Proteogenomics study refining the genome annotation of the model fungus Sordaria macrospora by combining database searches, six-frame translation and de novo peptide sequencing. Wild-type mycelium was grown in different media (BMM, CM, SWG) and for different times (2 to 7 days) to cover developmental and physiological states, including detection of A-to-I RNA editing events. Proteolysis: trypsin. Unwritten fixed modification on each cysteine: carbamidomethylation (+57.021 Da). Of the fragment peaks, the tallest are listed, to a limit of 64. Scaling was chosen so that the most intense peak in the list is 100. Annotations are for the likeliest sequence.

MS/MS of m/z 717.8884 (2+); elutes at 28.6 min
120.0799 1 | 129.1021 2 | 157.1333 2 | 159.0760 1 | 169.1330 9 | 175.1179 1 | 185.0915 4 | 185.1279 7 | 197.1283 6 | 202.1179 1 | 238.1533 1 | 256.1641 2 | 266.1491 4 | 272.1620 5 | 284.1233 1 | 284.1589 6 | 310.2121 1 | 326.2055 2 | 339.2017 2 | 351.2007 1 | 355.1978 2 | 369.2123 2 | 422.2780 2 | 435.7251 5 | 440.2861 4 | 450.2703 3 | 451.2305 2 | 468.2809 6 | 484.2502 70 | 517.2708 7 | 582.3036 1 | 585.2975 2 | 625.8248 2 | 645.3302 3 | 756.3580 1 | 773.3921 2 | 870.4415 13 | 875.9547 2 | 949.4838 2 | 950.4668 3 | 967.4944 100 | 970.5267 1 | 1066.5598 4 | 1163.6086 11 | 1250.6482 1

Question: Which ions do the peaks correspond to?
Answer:
175.1179: y1
517.2708: y5
645.3302: y6
773.3921: y7
870.4415: y8
435.7251: y8++
967.4944: y9
484.2502: y9++
1066.5598: y10
1163.6086: y11
1250.6482: y12
625.8248: y12++
185.1279: b2
272.1620: b3
369.2123: b4
468.2809: b5
756.3580: y7-NH3
949.4838: y9-H2O
950.4668: y9-NH3
351.2007: b4-H2O
450.2703: b5-H2O
157.1333: a2
440.2861: a5
159.0760: int. AS
169.1330: int. PV-CO
185.0915: int. SP
197.1283: int. PV
266.1491: int. SPV-H2O
284.1589: int. SPV
355.1978: int. ASPV
451.2305: int. PPQQ

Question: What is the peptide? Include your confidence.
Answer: LASPVPPQQPSGTR
Estimated confidence: near certain
Alternatives: none

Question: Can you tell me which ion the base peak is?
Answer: m/z 967.4944: y9, the last 9 residues (PPQQPSGTR), charge 1+.